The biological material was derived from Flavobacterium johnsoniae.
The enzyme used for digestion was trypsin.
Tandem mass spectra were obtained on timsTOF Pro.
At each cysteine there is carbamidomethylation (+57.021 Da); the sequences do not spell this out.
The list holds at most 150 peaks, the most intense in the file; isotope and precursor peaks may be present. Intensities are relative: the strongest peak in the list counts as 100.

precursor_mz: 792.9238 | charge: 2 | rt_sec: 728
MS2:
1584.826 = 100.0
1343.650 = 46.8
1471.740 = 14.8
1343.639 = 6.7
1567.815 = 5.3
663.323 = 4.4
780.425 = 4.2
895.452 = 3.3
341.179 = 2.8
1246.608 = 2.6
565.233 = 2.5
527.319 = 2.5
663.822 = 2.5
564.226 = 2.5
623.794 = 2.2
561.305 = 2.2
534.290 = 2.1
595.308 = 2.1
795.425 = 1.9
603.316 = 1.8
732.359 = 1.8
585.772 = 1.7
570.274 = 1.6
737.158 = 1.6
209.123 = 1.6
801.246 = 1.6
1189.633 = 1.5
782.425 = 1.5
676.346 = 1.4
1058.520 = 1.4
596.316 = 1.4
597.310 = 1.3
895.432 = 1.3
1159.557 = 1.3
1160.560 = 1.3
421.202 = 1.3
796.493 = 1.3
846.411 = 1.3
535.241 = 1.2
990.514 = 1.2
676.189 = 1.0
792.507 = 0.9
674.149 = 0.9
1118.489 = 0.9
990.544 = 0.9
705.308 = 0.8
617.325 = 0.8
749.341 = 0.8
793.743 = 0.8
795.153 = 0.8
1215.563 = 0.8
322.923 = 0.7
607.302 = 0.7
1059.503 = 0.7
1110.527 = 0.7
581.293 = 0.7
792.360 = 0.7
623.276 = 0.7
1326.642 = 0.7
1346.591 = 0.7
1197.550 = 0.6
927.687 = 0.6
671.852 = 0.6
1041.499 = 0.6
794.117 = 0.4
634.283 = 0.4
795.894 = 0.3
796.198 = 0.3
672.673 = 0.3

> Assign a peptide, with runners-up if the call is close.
{"IKPSTYN(deam)GKPTYSK": "fairly confident"}

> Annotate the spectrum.
y5 (595.308), y7 (780.425), y8 (895.452), y9 (1058.520), y10 (1159.557), y11 (1246.608), y11^2+ (623.794), y12 (1343.650), y13 (1471.740), b5 (527.319), b9 (990.514), b12^2+ (676.346), y9-NH3 (1041.499), y12-NH3 (1326.642), y12-H2O^2+ (663.323), precursor (1584.826), int PSTYN(deam) (564.226), y5 13C (596.316), y12-H2O^2+ 13C (663.822), y10 13C (1160.560)